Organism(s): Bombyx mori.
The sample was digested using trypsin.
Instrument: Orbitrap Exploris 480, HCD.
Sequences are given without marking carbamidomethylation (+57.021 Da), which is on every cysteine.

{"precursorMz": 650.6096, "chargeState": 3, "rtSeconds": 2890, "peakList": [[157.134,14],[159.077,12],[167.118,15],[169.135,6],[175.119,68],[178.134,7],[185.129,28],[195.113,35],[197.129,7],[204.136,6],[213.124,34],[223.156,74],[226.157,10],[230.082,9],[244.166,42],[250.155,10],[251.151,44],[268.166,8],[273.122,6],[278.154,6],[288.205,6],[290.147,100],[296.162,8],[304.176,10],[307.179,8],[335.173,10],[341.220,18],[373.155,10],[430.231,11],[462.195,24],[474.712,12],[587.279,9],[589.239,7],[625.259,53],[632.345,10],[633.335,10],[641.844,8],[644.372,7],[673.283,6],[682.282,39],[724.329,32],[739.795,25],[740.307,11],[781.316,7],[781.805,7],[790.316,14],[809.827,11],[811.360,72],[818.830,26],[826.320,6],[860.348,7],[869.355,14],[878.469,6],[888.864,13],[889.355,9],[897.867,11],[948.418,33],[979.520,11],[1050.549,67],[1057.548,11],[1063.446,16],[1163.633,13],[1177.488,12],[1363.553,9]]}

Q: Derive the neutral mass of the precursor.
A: Applying (m/z − 1.00728) × 3 yields 1948.807 Da.

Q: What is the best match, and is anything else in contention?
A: [Acetyl]-LGTGTDGENDHSVYGDDR
Estimated probability: 0.85
Next best: something else (0.15)

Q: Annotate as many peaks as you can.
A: int. GT at 159.077; y1 at 175.119; a2 at 185.129; b2-H2O at 195.113; b2 at 213.124; y2-NH3 at 273.122; y2 at 290.147; b3-H2O at 296.162; y4 at 462.195; y8++ at 474.712; y5 at 625.259; y12++ at 682.282; y6 at 724.329; y13++ at 739.795; y14-H2O++ at 781.316; y14-NH3++ at 781.805; y14++ at 790.316; y15-H2O++ at 809.827; y7 at 811.360; y15++ at 818.830; y16-H2O++ at 860.348; y16++ at 869.355; y17-H2O++ at 888.864; y17-NH3++ at 889.355; y17++ at 897.867; y8 at 948.418; y9 at 1063.446; y10 at 1177.488; y12 at 1363.553

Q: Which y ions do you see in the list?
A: y1, y2, y4, y5, y6, y7, y8, y9, y10, y12, y13, y14, y15, y16 and y17.

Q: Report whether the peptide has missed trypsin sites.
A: No, none.